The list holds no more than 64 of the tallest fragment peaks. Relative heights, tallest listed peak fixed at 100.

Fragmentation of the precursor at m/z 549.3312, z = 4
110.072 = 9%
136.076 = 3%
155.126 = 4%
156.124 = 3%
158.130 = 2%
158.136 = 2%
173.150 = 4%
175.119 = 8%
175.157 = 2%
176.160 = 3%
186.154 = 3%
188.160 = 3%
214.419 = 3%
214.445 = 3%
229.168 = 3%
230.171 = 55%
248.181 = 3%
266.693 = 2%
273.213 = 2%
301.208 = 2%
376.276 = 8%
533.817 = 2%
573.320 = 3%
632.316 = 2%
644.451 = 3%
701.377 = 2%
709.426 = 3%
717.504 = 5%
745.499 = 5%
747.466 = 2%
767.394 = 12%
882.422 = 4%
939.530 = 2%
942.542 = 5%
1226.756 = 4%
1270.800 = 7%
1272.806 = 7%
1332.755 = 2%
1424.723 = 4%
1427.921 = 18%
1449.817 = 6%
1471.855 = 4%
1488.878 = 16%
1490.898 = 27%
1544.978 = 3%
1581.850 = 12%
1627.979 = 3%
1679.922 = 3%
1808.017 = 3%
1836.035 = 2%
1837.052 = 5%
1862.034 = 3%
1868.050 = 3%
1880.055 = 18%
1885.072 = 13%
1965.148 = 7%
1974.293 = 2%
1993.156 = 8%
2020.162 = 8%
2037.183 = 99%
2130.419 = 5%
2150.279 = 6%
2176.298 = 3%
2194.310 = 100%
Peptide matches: {"(tmt)-GK(tmt)TPLK(tmt)N(deam)GSSC(cam)K(tmt)": "70%"}
Assignments: tag ion (230.171) | y1 (376.276) | b2 (644.451) | a3 (717.504) | b3 (745.499) | y5 (767.394) | y6 (882.422) | b7 (1427.921) | y9 (1449.817) | parent (2194.310)

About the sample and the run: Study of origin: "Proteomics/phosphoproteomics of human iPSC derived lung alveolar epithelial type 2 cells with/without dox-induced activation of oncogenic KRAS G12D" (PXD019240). Origin (species): Homo sapiens. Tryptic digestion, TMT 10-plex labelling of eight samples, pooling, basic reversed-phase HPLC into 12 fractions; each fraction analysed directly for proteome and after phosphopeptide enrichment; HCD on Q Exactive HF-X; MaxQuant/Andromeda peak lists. The protein sample was treated with trypsin for digestion. Measurements were performed with Q Exactive HF-X as the instrument. Where isotope peaks gave a fragment's charge, it was converted to its singly charged m/z.